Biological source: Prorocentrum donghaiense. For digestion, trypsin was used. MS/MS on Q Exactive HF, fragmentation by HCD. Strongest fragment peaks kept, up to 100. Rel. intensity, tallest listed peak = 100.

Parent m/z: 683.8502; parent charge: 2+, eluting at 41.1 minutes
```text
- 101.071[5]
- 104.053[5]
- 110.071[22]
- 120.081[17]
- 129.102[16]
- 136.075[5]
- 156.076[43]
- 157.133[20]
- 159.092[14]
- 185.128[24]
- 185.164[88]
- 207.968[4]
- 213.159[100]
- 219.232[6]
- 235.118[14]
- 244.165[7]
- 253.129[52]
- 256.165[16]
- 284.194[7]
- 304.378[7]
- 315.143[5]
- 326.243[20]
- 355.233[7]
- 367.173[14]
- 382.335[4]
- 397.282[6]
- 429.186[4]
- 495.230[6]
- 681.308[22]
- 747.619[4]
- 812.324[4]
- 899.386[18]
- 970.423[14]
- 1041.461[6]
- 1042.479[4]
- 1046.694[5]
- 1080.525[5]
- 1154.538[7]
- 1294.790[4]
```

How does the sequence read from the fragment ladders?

Given a precursor m/z of 683.8502 and a charge of 2+, the neutral mass equals 1365.686 Da.

The y series goes from the C-terminus, and its starting value is water plus a proton (19.018):
y1 156.076: +137.058 = H
y2 253.129: +97.053 = P
y3 367.173: +114.044 = N
y4 495.230: +128.057 = Q
y5 681.308: +186.078 = W
y7 899.386: +218.078 = a gap consistent with A + M(+15.99), or M + S
y8 970.423: +71.037 = A
y9 1041.461: +71.038 = A
y10 1154.538: +113.077 = L/I
Step from the final y ion to the whole peptide (MH+): 212.16 = a gap consistent with L/I + V

b-ion ladder, read starting at the N-terminus, from a single proton (1.007):
b2 213.159: +212.152 = a gap consistent with L/I + V
b3 326.243: +113.084 = L/I
b4 397.282: +71.039 = A

Sequence with mass gaps: [212.152 Da]LAA[218.078 Da]WQNPH. L = Leu or Ile.

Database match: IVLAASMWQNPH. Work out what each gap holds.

- IV: calculated 212.152, observed 212.152
- SM: calculated 218.073, observed 218.078
The peptide's calculated mass is 1365.686 Da.

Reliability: high, 99%
Peaks accounted for: y1 = 156.076, y2 = 253.129, y3 = 367.173, y4 = 495.230, y5 = 681.308, y7 = 899.386, y8 = 970.423, y9 = 1041.461, y10 = 1154.538, b2 = 213.159, b3 = 326.243, b4 = 397.282, y2-H2O = 235.118, a2 = 185.164, internal-LA-CO = 157.133, internal-LA = 185.128, internal-LAA = 256.165, internal-VLA = 284.194, internal-WQ = 315.143, internal-VLAA = 355.233, internal-WQN = 429.186, imm(Q) = 101.071, imm(M) = 104.053, imm(H) = 110.071, imm(W) = 159.092